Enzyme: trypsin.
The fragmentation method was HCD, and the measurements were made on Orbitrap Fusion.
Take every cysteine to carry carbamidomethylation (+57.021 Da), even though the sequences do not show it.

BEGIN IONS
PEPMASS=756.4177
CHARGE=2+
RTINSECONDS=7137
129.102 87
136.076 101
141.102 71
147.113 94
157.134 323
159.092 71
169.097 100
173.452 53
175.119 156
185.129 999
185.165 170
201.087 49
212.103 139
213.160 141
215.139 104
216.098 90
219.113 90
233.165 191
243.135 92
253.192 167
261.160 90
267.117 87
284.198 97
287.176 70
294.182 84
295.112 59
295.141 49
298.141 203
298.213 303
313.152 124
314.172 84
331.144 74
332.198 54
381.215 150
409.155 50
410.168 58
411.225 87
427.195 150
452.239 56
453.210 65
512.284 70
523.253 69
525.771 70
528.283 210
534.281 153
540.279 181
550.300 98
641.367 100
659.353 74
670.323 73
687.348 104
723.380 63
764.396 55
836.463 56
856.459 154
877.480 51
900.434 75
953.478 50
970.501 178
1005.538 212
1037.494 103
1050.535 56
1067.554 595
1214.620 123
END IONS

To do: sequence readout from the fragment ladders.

Given a precursor m/z of 756.4177 and a charge of 2+, the neutral mass equals 1510.821 Da.

From the C-terminus, the y series, with water plus one proton (19.018) as its origin:
y1 147.113: +128.095 = K
y2 294.182: +147.069 = F
y3 381.215: +87.033 = S
y4 528.283: +147.068 = F
y5 641.367: +113.084 = L/I
y7 856.459: +215.092 = a gap that could be N + T, or Q + S
y8 970.501: +114.042 = N
y9 1067.554: +97.053 = P
y10 1214.620: +147.066 = F
From the last y ion to the intact peptide (MH+): 297.21 = an unread stretch

b ions: N-terminus first, starting mass one proton (1.007):
b2 185.129: +184.122 = a gap that could be A + L/I
b3 298.213: +113.084 = L/I

Combined: (184.122 Da)LFPN(215.092 Da)LFSFK. These steps give only the mass of each gap. Leu and Ile weigh the same, so both are written L.

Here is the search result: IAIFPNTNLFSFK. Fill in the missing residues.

184.122: IA, 184.121 by calculation
215.092: TN, 215.091 by calculation
The peptide's calculated mass is 1510.818 Da.

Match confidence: high, 99%
Marked peaks:
147.113 y1+
294.182 y2+
381.215 y3+
528.283 y4+
641.367 y5+
856.459 y7+
970.501 y8+
1067.554 y9+
534.281 y9++
1214.620 y10+
185.129 b2+
298.213 b3+
129.102 y1-H2O+
953.478 y8-NH3+
1050.535 y9-NH3+
525.771 y9-NH3++
157.134 a2+
212.103 int PN
216.098 int NT
233.165 int IF-CO
261.160 int IF
295.141 int PNT-H2O
313.152 int PNT
332.198 int AIF
427.195 int PNTN
540.279 int PNTNL
687.348 int PNTNLF